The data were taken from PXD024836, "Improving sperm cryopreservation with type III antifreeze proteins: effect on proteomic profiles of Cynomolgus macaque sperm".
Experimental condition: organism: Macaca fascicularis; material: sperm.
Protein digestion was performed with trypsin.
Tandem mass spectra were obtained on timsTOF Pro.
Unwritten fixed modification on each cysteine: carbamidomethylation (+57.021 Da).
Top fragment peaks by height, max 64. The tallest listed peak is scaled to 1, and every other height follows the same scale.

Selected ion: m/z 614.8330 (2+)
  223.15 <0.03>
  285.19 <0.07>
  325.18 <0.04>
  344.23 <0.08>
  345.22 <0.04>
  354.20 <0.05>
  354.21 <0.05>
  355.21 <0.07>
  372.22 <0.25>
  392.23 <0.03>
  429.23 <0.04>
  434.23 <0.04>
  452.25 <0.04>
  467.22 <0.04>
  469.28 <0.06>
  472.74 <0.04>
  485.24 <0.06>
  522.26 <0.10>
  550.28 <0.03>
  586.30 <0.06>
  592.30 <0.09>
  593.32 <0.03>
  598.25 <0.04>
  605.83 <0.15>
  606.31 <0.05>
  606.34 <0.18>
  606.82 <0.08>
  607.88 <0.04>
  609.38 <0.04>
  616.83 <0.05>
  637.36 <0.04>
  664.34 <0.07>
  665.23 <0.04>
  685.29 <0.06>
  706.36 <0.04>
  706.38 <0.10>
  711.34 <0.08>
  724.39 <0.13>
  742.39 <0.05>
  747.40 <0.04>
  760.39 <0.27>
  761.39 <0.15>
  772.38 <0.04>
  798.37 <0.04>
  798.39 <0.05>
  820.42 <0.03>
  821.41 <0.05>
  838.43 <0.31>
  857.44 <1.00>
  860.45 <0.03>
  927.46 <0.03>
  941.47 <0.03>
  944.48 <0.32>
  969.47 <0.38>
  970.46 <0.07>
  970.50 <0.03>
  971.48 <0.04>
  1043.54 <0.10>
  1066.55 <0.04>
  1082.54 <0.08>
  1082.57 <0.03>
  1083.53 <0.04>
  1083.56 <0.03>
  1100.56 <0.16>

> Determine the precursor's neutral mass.
(m/z − 1.00728) × 2 = 1227.651 Da.

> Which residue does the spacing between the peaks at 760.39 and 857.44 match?
Observed difference: 97.05. Matching residue: proline (P). Residue mass: 97.05.

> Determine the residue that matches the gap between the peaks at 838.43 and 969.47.
For a gap of 131.04, the match is methionine (M), with residue mass 131.04.

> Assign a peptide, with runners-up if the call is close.
#1 KGVSPPASNMLK [0.99]

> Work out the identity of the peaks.
b3+ (285.19), a4+ (344.23), b4-H2O+ (354.21), b4+ (372.22), y8++ (429.23), b5-NH3+ (452.25), internal-PPASN (467.22), y9++ (472.74), b10++ (485.24), y5+ (592.30), internal-PPASNM (598.25), p-H2O++ (605.83), b7+ (637.36), b8-H2O+ (706.38), b8+ (724.39), y7+ (760.39), b9-H2O+ (820.42), b9-NH3+ (821.41), b9+ (838.43), y8+ (857.44), y9-NH3+ (927.46), a10+ (941.47), y9+ (944.48), b10+ (969.47), y10+ (1043.54), b11+ (1082.54), y11+ (1100.56)